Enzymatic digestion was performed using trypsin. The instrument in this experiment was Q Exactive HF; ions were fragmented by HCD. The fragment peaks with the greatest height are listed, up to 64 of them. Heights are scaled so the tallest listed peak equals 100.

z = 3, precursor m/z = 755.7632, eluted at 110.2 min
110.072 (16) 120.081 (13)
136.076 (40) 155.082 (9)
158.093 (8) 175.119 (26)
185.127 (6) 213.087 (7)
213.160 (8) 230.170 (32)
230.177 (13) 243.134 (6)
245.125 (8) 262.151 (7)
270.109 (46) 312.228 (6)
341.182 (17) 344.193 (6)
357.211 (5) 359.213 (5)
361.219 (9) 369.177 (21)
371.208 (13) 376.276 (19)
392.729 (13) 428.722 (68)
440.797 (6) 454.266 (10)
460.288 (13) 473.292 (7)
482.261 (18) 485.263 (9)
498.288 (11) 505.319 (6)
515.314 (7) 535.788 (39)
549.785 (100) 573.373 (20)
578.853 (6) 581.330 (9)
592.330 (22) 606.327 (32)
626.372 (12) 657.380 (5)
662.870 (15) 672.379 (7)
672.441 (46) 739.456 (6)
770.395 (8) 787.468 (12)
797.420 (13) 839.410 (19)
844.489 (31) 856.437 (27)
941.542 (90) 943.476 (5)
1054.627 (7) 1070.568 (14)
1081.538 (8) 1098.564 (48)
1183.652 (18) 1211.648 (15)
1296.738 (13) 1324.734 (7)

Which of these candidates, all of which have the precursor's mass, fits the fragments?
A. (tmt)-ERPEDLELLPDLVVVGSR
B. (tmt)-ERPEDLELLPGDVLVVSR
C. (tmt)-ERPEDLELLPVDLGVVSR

Option B, (tmt)-ERPEDLELLPGDVLVVSR.

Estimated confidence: 99%
Interpreted peaks:
  549.785 b7++
  941.542 y9
  428.722 b5++
  1098.564 b7
  672.441 y6
  270.109 int(PGD)
  230.170 intact tag
  606.327 b8++
  844.489 y8
  856.437 b5
  175.119 y1
  369.177 int(PGDV)
  573.373 y5
  839.410 b5-NH3
  482.261 int(PGDVL)
  1183.652 a8
  1211.648 b8
  662.870 b9++
  1070.568 a7
  460.288 y4
  371.208 b4++
  1296.738 a9
  797.420 b12++
  787.468 y7
  498.288 b2-NH3
  361.219 y3
  485.263 b6++
  581.330 int(PGDVLV)
  155.082 int(PG)
  245.125 y2-NH3
  213.160 int(VL)
  158.093 y1-NH3
  1081.538 b7-NH3
  1324.734 b9
  515.314 b2
  262.151 y2
  1054.627 y10
  312.228 int(VLV)
  344.193 y3-NH3
  243.134 int(LE)
  359.213 b1